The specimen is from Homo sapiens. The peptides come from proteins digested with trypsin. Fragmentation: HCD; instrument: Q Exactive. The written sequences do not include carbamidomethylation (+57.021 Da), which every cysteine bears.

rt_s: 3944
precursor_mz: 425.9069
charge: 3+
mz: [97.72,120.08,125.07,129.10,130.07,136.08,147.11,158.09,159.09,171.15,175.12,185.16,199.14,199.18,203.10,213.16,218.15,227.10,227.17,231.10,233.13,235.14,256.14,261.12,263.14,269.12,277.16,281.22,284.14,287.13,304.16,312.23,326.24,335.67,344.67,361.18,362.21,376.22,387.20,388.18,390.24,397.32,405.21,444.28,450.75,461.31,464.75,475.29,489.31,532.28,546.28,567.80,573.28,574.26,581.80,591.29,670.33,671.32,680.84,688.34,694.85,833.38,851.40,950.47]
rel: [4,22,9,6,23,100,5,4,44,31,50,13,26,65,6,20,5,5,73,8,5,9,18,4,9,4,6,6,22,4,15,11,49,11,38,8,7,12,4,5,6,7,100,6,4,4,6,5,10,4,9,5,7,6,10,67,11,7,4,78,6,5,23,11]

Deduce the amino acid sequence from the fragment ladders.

Charge 3+ and m/z 425.9069 put the neutral mass of the precursor at 1274.699 Da.

y-ion ladder, read starting at the C-terminus, from H2O plus a proton (19.018):
y1 175.12: +156.10 = R
y2 304.16: +129.04 = tentatively E
y3 405.21: +101.05 = T
y4 591.29: +186.08 = W
y5 688.34: +97.05 = P
y6 851.40: +163.06 = Y
y7 950.47: +99.07 = V
The gap from the last y ion to the whole peptide (MH+) is 325.24, which corresponds to a gap, not read here

Beginning at a proton (1.007), read the b ions from the N-terminus:
b2 227.17: +226.16 = tentatively L/I + L/I
b3 326.24: +99.07 = V

Combined: <gap 226.16>VVYPWT<gap 129.04>R. These steps give only the mass of each gap.

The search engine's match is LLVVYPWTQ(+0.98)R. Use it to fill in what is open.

LL accounts for the 226.16 gap (calc. 226.168).
Q(+0.98) accounts for the 129.04 gap (calc. 129.043).
Peptide mass: 1274.702 Da (calculated).

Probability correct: 0.99
Peaks accounted for: imm Y (136.08), y1-17 (158.09), imm W (159.09), int VV-28 (171.15), y1 (175.12), int LV-28 (185.16), int VV (199.14), a2 (199.18), int TQ(+0.98)-28 (203.10), int LV (213.16), b2 (227.17), int TQ(+0.98) (231.10), int YP-28 (233.13), int VY-28 (235.14), int PW-28 (256.14), int YP (261.12), int VY (263.14), int PW (284.14), y2-17 (287.13), y2 (304.16), int LVV (312.23), b3 (326.24), y5-18^2+ (335.67), y5^2+ (344.67), int VVY (362.21), y3-18 (387.20), y3-17 (388.18), y3 (405.21), int LVVY (475.29), y4-18 (573.28), y4-17 (574.26), y4 (591.29), y5-18 (670.33), y5 (688.34), y6 (851.40), y7 (950.47)